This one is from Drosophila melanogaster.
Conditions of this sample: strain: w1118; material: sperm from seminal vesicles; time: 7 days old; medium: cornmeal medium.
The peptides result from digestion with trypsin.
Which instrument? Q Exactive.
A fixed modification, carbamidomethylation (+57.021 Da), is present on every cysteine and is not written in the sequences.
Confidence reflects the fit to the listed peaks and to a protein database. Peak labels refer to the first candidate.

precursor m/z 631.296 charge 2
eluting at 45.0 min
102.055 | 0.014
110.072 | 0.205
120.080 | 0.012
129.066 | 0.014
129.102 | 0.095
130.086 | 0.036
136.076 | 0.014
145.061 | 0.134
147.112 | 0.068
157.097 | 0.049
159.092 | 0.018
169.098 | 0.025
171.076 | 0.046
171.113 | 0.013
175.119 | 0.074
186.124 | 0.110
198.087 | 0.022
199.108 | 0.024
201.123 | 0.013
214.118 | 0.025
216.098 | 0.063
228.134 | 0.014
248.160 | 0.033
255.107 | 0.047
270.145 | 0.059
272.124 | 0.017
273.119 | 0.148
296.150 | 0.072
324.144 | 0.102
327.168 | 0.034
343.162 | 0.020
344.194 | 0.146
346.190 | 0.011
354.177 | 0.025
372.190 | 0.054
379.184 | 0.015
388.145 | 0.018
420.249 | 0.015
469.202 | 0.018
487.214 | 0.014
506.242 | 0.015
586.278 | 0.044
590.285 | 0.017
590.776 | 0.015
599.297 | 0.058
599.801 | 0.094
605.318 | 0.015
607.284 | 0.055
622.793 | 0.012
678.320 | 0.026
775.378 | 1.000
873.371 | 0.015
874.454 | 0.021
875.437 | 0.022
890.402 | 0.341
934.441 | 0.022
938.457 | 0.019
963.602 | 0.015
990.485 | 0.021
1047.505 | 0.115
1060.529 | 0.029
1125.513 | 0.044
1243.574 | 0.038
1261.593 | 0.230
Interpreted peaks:
175.119: y1 +R
506.242: y4 +AME
607.284: y5 +T
678.320: y6 +A
775.378: y7 +P
890.402: y8 +D
145.061: b2 +SG
216.098: b3 +A
273.119: b4 +G
372.190: b5 +V
487.214: b6 +D
379.184: y7-H2O++
873.371: y8-NH3
198.087: b3-H2O
255.107: b4-H2O
354.177: b5-H2O
469.202: b6-H2O
344.194: a5
129.066: internal-GA
129.102: internal-GV-CO
157.097: internal-GV
169.098: internal-PA
228.134: internal-AGV
270.145: internal-PAT
272.124: internal-GVD
343.162: internal-AGVD
102.055: Imm-E
Assignment: SGAGVDPATAMER (prob. 0.99)
Modifications: none
Calculated mass: 1260.5769 Da
Matched intensity: 60%
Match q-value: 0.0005
Neutral mass: 1260.577 Da